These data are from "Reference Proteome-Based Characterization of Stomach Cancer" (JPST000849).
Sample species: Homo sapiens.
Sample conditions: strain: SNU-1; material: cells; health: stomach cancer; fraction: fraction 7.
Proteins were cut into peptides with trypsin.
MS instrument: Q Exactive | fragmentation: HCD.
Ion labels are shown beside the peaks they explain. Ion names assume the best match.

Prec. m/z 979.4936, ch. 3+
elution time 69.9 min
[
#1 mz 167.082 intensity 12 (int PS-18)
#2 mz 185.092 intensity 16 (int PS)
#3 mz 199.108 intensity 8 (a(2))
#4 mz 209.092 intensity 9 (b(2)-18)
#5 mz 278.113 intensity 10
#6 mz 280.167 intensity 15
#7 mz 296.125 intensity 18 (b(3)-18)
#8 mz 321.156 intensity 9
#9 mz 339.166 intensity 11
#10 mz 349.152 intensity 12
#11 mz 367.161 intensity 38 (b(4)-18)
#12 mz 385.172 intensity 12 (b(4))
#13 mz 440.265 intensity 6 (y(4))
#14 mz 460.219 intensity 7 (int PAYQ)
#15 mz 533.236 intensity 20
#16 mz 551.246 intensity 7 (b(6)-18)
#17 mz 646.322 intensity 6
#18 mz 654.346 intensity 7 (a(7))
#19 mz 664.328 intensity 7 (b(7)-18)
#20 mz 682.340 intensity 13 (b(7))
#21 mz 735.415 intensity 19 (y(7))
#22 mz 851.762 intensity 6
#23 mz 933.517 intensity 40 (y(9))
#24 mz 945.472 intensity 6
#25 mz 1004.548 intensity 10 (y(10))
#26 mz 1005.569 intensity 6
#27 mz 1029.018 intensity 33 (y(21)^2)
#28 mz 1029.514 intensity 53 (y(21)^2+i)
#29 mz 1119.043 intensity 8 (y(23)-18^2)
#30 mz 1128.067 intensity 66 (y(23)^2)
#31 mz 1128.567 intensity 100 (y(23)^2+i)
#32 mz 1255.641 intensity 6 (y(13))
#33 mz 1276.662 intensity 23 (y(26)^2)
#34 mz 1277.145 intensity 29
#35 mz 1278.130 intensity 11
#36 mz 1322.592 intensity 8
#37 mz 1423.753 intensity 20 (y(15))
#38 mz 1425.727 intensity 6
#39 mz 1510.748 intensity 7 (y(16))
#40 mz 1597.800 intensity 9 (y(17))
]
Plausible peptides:
- EPSAPSIPTPAYQSSPAGGHAPTPPTPAPR | very likely
Modifications: none
Precursor mass error: +4.3 ppm
Matched intensity: 78%
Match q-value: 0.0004